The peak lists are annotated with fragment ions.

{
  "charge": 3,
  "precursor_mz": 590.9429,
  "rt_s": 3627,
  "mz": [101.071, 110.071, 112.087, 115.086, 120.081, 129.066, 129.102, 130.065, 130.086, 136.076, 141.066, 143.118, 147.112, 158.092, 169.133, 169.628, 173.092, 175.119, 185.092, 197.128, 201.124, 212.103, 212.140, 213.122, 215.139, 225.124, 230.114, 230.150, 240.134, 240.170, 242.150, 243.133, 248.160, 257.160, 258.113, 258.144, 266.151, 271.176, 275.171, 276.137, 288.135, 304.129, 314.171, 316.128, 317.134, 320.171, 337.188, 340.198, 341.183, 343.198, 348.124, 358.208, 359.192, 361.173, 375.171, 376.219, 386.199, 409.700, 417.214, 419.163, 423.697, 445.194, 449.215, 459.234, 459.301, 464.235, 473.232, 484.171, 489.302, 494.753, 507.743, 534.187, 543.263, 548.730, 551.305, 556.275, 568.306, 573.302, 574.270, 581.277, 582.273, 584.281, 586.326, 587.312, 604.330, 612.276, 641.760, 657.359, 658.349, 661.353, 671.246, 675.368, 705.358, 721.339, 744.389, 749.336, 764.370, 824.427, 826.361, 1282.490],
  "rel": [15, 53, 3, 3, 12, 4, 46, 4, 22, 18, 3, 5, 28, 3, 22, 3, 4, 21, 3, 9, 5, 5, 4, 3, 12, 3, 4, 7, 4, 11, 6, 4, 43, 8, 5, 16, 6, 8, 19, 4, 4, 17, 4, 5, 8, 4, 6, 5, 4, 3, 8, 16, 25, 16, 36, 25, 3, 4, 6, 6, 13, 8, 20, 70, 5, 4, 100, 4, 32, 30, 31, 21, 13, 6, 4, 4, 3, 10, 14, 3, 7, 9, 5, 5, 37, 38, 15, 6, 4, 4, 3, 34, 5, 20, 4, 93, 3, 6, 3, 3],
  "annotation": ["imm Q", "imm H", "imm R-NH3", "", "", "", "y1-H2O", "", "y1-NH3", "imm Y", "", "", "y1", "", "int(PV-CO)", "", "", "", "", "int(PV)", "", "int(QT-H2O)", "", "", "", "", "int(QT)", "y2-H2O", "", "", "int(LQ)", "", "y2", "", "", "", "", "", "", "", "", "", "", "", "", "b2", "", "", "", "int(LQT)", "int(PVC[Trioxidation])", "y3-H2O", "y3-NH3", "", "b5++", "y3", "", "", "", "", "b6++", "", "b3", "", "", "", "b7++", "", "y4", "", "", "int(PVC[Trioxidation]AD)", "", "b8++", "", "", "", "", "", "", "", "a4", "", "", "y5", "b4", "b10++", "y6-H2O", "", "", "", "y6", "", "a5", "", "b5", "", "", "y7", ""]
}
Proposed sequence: RYEYHPVC[Trioxidation]ADLQTK
How sure: 90%
Mods: trioxidation on C8 | Theoretical neutral mass: 1769.8043 Da | Intensity explained: 62% | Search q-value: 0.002 | Taxon: Mus musculus | Precursor neutral mass: 1769.807 Da

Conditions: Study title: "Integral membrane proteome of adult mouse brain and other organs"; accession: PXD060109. The biological material was derived from Mus musculus. The sample: genotype: wild type; material: spleen; extract: integral membrane fraction (carbonate-extracted); time: adult. Peptides were generated by digestion with trypsin.